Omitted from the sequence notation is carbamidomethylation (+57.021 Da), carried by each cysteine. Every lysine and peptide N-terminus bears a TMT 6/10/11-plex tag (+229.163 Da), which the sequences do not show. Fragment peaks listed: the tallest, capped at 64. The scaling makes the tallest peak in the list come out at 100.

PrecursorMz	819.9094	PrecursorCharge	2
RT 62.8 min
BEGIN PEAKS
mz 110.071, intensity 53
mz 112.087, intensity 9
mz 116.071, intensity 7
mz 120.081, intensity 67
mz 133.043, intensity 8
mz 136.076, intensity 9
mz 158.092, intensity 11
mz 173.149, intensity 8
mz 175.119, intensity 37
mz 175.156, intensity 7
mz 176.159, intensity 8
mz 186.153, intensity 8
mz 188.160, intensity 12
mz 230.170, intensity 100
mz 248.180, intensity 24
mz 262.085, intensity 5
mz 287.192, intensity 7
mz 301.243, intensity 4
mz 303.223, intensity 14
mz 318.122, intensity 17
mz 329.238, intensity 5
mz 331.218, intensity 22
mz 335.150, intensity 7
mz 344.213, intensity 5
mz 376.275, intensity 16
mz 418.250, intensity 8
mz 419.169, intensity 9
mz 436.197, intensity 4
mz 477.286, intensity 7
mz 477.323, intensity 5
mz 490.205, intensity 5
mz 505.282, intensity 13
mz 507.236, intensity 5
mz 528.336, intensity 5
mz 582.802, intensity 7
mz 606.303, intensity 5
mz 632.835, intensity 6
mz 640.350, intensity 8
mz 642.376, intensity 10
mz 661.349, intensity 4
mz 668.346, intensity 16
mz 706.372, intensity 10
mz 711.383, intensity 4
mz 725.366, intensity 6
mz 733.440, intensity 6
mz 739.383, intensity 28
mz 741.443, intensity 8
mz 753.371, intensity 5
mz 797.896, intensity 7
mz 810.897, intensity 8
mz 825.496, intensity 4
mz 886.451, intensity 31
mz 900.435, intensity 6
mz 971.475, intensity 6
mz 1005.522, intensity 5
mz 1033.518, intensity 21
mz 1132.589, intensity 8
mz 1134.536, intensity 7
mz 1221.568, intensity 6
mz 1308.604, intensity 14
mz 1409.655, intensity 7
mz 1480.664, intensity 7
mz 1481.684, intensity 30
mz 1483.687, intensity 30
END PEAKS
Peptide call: TSSYAFFVATCR, probability 0.99
Modifications: only the fixed ones
Elemental formula: C71[13C]4H112N17[15N]O21S
Mass error: -2.0 ppm
Intensity explained: 62%
Backbone bonds with an ion: 11 of 11
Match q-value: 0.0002
Protein match: High mobility group protein B2 (HMGB2, I3JI16)
Protein positions: 13-24
Taxon: Oreochromis niloticus
Order not shown by the fragments: none
Ion assignments:
- 175.119: y(1) +R
- 335.150: y(2) +C
- 436.197: y(3) +T
- 507.236: y(4) +A
- 606.303: y(5) +V
- 753.371: y(6) +F
- 900.435: y(7) +F
- 971.475: y(8) +A
- 1134.536: y(9) +Y
- 1221.568: y(10) +S
- 1308.604: y(11) +S
- 331.218: b(1) +T
- 418.250: b(2) +S
- 505.282: b(3) +S
- 668.346: b(4) +Y
- 739.383: b(5) +A
- 886.451: b(6) +F
- 1033.518: b(7) +F
- 1132.589: b(8) +V
- 158.092: y(1)-NH3
- 318.122: y(2)-NH3
- 419.169: y(3)-NH3
- 490.205: y(4)-NH3
- 303.223: a(1)
- 477.286: a(3)
- 640.350: a(4)
- 711.383: a(5)
- 1005.522: a(7)
- 262.085: internal TC
- 112.087: imm R-NH3
- 120.081: imm F
- 133.043: imm C(cam)
- 136.076: imm Y
- 230.170: intact tag
Probably co-isolated: NLANVHGDNVGELINNSAVLEHNAATK, charge 4, m/z 818.94; its peaks: y(1) 376.275, y(2) 477.323, b(3) 528.336, b(4) 642.376, y(5) 733.440, b(5) 741.443

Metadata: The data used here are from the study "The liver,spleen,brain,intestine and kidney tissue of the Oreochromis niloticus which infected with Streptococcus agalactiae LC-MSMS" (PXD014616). The sample was sourced from Oreochromis niloticus niloticus. Tissue lysis in urea/SDS, reduction, alkylation, trypsin digestion, TMT labelling, pooling, high-pH reversed-phase fractionation, then nanoLC C18 with Q Exactive MS/MS (m/z 350-1300). Recorded for this sample: fraction: 10. The proteins had been digested by trypsin. Instrument used: Q Exactive. Fragmentation used: HCD.